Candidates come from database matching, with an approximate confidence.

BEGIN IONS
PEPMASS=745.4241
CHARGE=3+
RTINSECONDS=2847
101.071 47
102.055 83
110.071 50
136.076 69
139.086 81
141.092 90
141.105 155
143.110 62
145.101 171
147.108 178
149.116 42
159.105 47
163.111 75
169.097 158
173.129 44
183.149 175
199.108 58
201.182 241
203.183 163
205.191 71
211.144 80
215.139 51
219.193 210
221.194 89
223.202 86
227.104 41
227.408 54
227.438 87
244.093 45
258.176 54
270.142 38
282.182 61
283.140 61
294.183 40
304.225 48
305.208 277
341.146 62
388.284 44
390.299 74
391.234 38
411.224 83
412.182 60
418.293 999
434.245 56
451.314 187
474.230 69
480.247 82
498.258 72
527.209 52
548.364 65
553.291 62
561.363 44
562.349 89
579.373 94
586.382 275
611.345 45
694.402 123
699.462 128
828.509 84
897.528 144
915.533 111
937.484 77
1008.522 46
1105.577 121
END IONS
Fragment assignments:
418.29,b1
586.38,b3
451.31,y1
897.53,b6-H2O
699.46,b4
694.40,y3
1105.58,y7
915.53,b6
579.37,y2
562.35,y2-NH3
828.51,b5
411.22,internal PALE
102.06,imm E
937.48,y5
390.30,a1
553.29,y7++
283.14,internal PAN
282.18,internal PAL
412.18,internal PANE
527.21,internal PANED
101.07,imm Q
1008.52,y6
561.36,y2-H2O
270.14,internal TPA
Call: (itraq8)-IPALESITPANEDQK(itraq8) (0.99)
PTMs: an iTRAQ 8-plex tag on the N-terminus and an iTRAQ 8-plex tag on K15
Formula: C84[13C]14H164N24[15N]2O32
Calculated monoisotopic mass: 2233.2415 Da
Precursor mass error: +4.0 ppm
Matched intensity: 46%
Bond coverage: 11 of 14
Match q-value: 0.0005
Order not shown by the fragments: P2-A3, I7-T8, N11-E12

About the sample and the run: The biological source of the sample is Capra hircus. Sample conditions: strain: Anhui white goat; material: ovary; itraq mix: prepubertal and pubertal ovaries. Proteins were cut into peptides with trypsin. Measured on Q Exactive HF.